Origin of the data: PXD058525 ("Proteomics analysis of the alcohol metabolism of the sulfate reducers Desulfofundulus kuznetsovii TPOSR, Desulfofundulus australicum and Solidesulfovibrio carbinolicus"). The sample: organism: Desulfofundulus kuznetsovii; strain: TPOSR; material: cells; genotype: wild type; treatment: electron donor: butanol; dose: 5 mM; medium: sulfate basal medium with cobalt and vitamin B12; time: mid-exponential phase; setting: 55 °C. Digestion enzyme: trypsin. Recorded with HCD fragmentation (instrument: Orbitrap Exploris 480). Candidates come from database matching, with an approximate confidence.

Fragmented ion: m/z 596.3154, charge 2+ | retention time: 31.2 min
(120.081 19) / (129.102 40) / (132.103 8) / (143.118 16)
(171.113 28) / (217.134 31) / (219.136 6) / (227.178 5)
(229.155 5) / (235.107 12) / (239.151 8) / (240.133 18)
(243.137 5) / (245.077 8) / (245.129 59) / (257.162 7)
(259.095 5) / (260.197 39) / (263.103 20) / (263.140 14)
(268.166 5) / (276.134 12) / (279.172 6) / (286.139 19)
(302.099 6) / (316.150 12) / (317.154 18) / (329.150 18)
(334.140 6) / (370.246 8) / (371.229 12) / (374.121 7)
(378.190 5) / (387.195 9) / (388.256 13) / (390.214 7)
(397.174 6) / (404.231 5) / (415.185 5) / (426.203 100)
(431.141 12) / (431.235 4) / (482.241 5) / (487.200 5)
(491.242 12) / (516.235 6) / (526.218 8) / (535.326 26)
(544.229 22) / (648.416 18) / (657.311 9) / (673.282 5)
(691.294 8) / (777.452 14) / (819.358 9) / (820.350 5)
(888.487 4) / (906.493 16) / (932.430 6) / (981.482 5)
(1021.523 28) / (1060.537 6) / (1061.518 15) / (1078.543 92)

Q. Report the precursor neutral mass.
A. Evaluating 2 × (m/z − 1.00728) gives 1190.616 Da.

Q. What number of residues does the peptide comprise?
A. Length: 10 residues.

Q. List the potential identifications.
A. {"IGDEELFQKL": "confident, 99%"}

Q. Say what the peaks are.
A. {"Imm-F": 120.08, "y_1": 132.10, "a_2": 143.12, "b_2": 171.11, "int EL": 243.14, "int DE": 245.08, "int QK": 257.16, "int EE": 259.10, "y_2": 260.20, "int FQ": 276.13, "b_3": 286.14, "int GDE": 302.10, "y_3-H2O": 370.25, "y_3-NH3": 371.23, "int DEE": 374.12, "y_3": 388.26, "b_4-H2O": 397.17, "int FQK": 404.23, "b_4": 415.19, "int GDEE": 431.14, "a_5": 516.24, "b_5-H2O": 526.22, "y_4": 535.33, "b_5": 544.23, "y_5": 648.42, "b_6": 657.31, "y_6": 777.45, "y_7-H2O": 888.49, "y_7": 906.49, "b_8": 932.43, "y_8": 1021.52, "b_9": 1060.54, "y_9-NH3": 1061.52, "y_9": 1078.54}

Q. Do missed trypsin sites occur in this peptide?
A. 1, namely after K9.